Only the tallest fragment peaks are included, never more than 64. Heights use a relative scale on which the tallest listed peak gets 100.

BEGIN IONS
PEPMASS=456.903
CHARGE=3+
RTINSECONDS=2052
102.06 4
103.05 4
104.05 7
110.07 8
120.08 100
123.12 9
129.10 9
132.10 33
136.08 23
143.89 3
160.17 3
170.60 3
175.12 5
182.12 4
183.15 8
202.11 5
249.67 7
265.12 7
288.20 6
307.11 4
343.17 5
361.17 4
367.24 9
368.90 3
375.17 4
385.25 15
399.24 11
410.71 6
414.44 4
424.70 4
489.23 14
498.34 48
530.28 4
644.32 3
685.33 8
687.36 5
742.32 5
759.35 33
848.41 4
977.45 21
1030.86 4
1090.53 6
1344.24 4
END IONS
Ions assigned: 102.06 imm(E), 110.07 imm(H), 120.08 imm(F), 132.10 y1, 136.08 imm(Y), 265.12 a2, 375.17 b5 2+, 424.70 b6 2+, 489.23 b7 2+, 530.28 y8-NH3 2+, 848.41 b6, 977.45 b7, 1090.53 b8
Potential peptides:
* YEHRYVELFL - confident
Modified residues: none
Share of listed intensity explained: 49%
Source protein: Heterogeneous nuclear ribonucleoprotein H (HNRNPH1, P31943)
Taxon: Homo sapiens
Stretches of unproven order: Y1-Y5

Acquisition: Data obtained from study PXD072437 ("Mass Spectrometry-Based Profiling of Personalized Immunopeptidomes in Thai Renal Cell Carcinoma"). organism=Homo sapiens. Experimental condition: material: kidney tumour tissue; clinical group: renal cell carcinoma; extract: HLA class I immunopeptides (W6/32 immunoprecipitation); fraction: 7. Protease digestion: not performed. The peptides were measured on Q Exactive HF.